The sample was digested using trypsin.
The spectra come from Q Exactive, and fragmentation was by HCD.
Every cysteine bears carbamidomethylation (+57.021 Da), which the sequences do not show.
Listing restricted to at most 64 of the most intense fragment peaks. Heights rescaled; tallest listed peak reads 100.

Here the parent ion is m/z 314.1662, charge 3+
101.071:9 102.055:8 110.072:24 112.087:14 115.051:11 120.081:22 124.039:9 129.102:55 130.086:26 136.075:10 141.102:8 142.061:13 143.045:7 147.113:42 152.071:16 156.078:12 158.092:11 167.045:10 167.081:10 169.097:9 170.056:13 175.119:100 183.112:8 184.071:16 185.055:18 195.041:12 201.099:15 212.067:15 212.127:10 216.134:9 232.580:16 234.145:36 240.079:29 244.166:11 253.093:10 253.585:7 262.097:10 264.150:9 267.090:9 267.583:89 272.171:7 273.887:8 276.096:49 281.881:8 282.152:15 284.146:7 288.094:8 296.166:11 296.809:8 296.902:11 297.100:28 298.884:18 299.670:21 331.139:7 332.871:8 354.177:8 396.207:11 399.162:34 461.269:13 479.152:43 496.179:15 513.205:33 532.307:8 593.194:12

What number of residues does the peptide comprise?
Number of residues: 8.

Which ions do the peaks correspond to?
mz,ion
147.11,y1
234.15,y2
461.27,y4
299.67,y5(2+)
354.18,b6(2+)
129.10,y1-H2O
130.09,y1-NH3
216.13,y2-H2O
212.07,b2-H2O
101.07,immonium Q
110.07,immonium H

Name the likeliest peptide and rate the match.
1. DNLHQVSK | 98%

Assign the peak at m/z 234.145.
The signal at m/z 234.145 is annotated y2: the last 2 residues (SK), charge 1+.

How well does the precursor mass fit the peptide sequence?
The m/z should be 314.1664 in theory, so the error is -0.7 ppm.

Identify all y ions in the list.
y1, y2, y4 and y5.